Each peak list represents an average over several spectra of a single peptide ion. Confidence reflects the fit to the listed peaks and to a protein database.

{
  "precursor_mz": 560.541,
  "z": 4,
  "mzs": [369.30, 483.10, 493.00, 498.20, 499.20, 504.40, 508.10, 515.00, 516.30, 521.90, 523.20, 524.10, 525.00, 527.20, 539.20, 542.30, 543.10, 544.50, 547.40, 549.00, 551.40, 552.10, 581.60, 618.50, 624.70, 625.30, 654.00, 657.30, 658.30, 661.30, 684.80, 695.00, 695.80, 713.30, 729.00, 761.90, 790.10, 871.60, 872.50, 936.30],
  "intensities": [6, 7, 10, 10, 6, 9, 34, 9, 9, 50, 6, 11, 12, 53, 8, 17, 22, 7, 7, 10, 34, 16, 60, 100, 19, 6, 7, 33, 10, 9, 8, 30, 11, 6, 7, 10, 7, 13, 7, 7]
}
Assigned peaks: 516.30 (y4), 508.10 (y13(3+)), 790.10 (y14(2+) +G), 527.20 (y14(3+)), 871.60 (y15(2+) +Y), 581.60 (y15(3+)), 936.30 (y16(2+) +E), 657.30 (y17(3+) +V), 695.00 (y18(3+) +L), 369.30 (b4), 661.30 (b6 +EY), 498.20 (b5 or y4-18)
Best hit: GVLVEYGPPAVLYHNNGHFR
ID confidence: 0.90
Mods: none
Formula: C104H151N29O27
Calculated mass: 2238.1334 Da
Matched intensity: 39%
Backbone bonds with an ion: 7 of 19
Protein: ATP-binding cassette transporter abc4 (abc4, Q9P7V2)
Protein positions: 1429-1448
Stretches of unproven order: G1-V2, P8-N16, G17-R20

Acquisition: Material from Schizosaccharomyces pombe was analysed. Fragment ions were generated by CID. Expect fragment mass errors of up to 0.5 m/z.